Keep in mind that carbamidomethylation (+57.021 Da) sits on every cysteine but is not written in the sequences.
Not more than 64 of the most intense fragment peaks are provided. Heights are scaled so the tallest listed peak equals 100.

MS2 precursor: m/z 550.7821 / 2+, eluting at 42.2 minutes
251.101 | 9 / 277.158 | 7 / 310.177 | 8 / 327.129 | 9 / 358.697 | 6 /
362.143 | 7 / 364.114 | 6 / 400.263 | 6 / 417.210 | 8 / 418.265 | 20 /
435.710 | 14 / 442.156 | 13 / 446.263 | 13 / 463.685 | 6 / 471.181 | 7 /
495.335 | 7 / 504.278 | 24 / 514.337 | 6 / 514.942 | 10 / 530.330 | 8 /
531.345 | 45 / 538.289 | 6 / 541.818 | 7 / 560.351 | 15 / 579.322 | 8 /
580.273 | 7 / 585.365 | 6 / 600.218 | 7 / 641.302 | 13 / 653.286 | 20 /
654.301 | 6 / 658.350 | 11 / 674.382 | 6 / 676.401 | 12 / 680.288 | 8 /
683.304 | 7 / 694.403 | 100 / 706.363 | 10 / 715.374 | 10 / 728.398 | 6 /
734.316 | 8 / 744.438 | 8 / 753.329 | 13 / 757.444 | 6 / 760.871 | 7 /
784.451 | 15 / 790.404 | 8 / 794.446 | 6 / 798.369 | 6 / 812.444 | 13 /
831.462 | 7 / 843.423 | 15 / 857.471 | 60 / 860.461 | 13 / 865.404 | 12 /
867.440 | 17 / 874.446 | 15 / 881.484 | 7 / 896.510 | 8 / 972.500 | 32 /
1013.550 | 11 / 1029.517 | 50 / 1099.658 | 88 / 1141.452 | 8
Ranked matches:
#1 AGDYYLGTIK - high
Mods: none
Calculated mass: 1099.5550 Da
Precursor mass error: -4.8 ppm
Cleavages seen: 6 of 9
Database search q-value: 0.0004
Residues the ladder does not order: G7-K10
Ions assigned: 418.265 y(4) | 442.156 internal DYY | 531.345 y(5) | 676.401 y(6)-H2O | 683.304 b(6) | 694.403 y(6) | 857.471 y(7) | 972.500 y(8) | 1029.517 y(9)

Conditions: The digesting enzyme was trypsin. MS instrument: timsTOF Pro.